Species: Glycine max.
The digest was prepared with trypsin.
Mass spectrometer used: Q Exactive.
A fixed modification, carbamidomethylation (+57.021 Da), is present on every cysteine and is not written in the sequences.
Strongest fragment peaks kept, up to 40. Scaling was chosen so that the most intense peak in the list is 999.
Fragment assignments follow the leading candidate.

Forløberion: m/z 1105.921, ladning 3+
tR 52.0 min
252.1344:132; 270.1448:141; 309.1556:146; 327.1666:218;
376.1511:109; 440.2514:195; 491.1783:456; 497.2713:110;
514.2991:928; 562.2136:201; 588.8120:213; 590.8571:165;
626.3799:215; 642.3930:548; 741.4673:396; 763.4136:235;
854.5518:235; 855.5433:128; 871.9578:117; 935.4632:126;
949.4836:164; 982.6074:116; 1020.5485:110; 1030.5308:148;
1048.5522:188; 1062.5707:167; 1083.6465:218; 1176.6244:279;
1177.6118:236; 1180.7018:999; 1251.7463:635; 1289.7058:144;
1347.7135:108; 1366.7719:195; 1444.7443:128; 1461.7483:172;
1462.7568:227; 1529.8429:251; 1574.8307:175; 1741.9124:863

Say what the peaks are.
514.2991 y4 | 642.3930 y5 +K | 741.4673 y6 +V | 854.5518 y7 +L | 982.6074 y8 +Q | 1083.6465 y9 +T | 1180.7018 y10 +P | 590.8571 y10++ | 1251.7463 y11 +A | 626.3799 y11++ | 1366.7719 y12 +D | 1529.8429 y13 +Y | 1741.9124 y15 +PD | 935.4632 b10 | 1048.5522 b11 +L | 1347.7135 b13 +WL | 1461.7483 b14 +N | 1574.8307 b15 +I | 497.2713 y4-NH3 | 1030.5308 b11-H2O | 1444.7443 b14-NH3 | 1020.5485 a11 | 252.1344 internal PTA-H2O | 270.1448 internal PTA | 309.1556 internal PTQ-H2O | 327.1666 internal PTQ | 376.1511 internal PDY | 440.2514 internal PTQL | 491.1783 internal PDYD | 562.2136 internal PDYDA | 1462.7568 b14 isotope

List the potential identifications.
* EGVPTAVSHGLWLNIPDYDAPTQLVKPLER [0.99]

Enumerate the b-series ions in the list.
b10, b11, b13, b14 and b15.